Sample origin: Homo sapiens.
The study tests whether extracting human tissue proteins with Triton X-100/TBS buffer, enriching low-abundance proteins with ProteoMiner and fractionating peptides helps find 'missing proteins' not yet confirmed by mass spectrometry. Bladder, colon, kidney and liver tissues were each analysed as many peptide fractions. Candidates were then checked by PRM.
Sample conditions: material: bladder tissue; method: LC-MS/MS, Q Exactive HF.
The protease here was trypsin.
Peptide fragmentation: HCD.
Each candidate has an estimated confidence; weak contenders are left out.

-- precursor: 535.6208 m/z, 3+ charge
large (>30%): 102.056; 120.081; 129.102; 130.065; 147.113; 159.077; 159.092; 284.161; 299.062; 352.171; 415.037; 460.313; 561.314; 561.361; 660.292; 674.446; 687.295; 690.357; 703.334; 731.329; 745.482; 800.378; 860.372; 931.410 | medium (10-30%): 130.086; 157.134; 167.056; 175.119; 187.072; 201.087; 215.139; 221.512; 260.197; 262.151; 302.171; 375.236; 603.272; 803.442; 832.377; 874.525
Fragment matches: immonium E (102.056) | y1-H2O (129.102) | y1-NH3 (130.086) | y1 (147.113) | immonium W (159.092) | internal AE (201.087) | internal LT (215.139) | y2 (260.197) | internal LTS-H2O (284.161) | internal LTS (302.171) | y4 (460.313) | y5 (561.361) | b4 (603.272) | b5 (660.292) | y6 (674.446) | a6 (703.334) | b6 (731.329) | y7 (745.482) | a7 (832.377) | b7 (860.372) | y8 (874.525) | b8 (931.410)
Rank 1: MREWGAEALTSLIK
Conf.: 0.99
Runners-up: -
Mods: none
Elemental formula: C71H117N19O21S
Intensity explained: 58%
Backbone bonds with an ion: 9 of 13
Protein match: Protein MON2 homolog (MON2, Q7Z3U7)
Order not shown by the fragments: M1-W4, S11-L12
Probable co-eluting peptide: DAAGKEDIIEWLSR (3+), giving y1 (175.119) | b2 (187.072) | y2 (262.151) | y3 (375.236) | y4 (561.314) | b7 (687.295) | y5 (690.357) | b8 (800.378) | y6 (803.442)